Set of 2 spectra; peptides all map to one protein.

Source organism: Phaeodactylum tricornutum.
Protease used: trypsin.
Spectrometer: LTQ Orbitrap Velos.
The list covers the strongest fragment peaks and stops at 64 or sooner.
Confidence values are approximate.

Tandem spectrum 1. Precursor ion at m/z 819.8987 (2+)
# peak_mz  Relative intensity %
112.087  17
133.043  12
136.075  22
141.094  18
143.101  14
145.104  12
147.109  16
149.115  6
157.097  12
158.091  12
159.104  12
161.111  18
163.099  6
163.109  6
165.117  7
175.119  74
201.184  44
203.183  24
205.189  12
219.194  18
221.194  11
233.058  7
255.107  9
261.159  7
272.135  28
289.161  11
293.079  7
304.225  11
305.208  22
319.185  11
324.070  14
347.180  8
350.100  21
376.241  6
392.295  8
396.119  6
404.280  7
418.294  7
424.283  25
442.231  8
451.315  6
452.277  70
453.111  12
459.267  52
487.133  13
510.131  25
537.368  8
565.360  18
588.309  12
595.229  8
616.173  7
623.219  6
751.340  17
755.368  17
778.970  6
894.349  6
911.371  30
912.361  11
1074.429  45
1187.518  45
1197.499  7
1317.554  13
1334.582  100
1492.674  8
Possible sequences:
1. (+304.21)-FLYC(+57.02)M(+31.99)EGINR (prob. 0.90)
Annotation: y1+ at 175.119, b1+ at 452.277, y4+ at 459.267, y9+ at 1187.518, y8+ at 1074.429, y7+ at 911.371, y2-NH3+ at 272.135, internal-C(+57.02)M(+31.99)EG at 510.131, a1+ at 424.283, imm(Y) at 136.075, internal-M(+31.99)EG at 350.100, b2+ at 565.360, y6+ at 751.340, imm(R-NH3) at 112.087, internal-C(+57.02)M(+31.99) at 324.070, internal-YC(+57.02)M(+31.99) at 487.133, internal-C(+57.02)M(+31.99)E at 453.111, y5+ at 588.309, imm(C(cam)) at 133.043, y1-NH3+ at 158.091, y2+ at 289.161, a2+ at 537.368, internal-M(+31.99)E at 293.079, internal-YC(+57.02)M(+31.99)E at 616.173, y7-NH3+ at 894.349

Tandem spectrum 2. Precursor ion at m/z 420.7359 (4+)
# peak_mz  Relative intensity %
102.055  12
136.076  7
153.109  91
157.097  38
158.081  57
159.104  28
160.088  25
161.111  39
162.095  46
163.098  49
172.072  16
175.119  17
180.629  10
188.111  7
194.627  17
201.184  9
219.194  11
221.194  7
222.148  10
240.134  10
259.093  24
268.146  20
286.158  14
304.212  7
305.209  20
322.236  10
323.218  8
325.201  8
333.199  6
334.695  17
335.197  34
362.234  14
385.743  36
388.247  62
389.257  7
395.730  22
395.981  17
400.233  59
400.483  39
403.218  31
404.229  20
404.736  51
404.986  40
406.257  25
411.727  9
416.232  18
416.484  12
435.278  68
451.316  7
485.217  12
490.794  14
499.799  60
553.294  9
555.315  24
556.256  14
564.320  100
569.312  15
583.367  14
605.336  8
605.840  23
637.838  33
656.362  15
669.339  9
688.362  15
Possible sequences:
1. (+304.21)-TM(+15.99)EEVYK(+304.21)R (prob. 0.99)
Annotation: y6++ at 564.320, y4++ at 435.278, y5++ at 499.799, p-CH4SO++++ at 404.736, p-CH4SO++++ iso1 at 404.986, y3++ at 385.743, y7++ at 637.838, b1+ at 406.257, y6-H2O++ at 555.315, y7-CH4SO++ at 605.840, whole tag at 305.209, p-H2O++++ at 416.232, y1+ at 175.119, y5-H2O++ at 490.794, imm(E) at 102.055, p-H2O++++ iso1 at 416.484, b2+ at 553.294, y2++ at 304.212, imm(Y) at 136.076

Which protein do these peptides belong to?
Ribulose bisphosphate carboxylase large chain (rbcL, Q9TK52).

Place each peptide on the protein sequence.
FLYCMEGINR (222-231), TMEEVYKR (250-257).

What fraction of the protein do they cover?
Coverage = 18/490 residues = 4%.